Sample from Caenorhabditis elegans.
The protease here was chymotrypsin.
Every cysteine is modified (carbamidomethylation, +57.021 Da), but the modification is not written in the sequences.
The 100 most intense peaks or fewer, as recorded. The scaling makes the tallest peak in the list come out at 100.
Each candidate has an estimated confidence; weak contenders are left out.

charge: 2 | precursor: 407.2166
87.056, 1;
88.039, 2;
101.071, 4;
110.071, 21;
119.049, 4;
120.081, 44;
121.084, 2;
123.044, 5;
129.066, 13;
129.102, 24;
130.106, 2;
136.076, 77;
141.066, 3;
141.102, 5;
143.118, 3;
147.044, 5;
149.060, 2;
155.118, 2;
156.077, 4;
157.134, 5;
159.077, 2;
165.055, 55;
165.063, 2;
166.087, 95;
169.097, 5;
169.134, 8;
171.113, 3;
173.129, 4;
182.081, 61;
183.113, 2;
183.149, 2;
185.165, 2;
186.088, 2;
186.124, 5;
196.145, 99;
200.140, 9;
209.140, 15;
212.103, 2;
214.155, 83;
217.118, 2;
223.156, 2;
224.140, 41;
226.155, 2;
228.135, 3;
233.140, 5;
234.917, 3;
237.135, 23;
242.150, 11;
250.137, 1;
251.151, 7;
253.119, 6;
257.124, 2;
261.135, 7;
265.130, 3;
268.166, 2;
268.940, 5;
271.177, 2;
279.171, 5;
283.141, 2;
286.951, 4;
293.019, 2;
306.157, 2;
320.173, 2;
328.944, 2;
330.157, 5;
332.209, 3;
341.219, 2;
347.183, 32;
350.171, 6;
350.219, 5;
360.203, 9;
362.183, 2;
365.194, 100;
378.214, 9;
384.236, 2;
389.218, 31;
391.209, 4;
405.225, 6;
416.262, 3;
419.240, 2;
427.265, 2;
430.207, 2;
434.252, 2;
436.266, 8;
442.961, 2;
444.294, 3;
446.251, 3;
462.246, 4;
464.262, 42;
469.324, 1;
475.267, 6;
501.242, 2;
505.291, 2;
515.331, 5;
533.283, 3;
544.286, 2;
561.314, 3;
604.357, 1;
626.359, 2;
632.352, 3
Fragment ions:
y1 +Y 182.08
y2 +A 253.12
y3 +P 350.17
b2 +NL 228.14
b3 +H 365.19
b4 +V 464.26
b5 +P 561.31
b6 +A 632.35
b3-H2O 347.18
b4-H2O 446.25
b5-NH3 544.29
a1 87.06
a2 200.14
a4 436.27
a6 604.36
internal-VPA 268.17
internal-LHV 350.22
internal-HVPA 405.23
imm(H) 110.07
imm(Y) 136.08
Candidate sequences:
1. NLHVPAY, 98%
Elemental formula: C38H56N10O10 | Theoretical neutral mass: 812.4181 Da | Intensity explained: 34% | Bonds covered: 5 of 6 | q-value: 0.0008 | From protein: Cytochrome b-c1 complex subunit Rieske, mitochondrial (isp-1, O44512) | Protein positions: 258-264 | Taxon: Caenorhabditis elegans | Precursor neutral mass: 812.419 Da | Order not fixed by the main ion series: N1-L2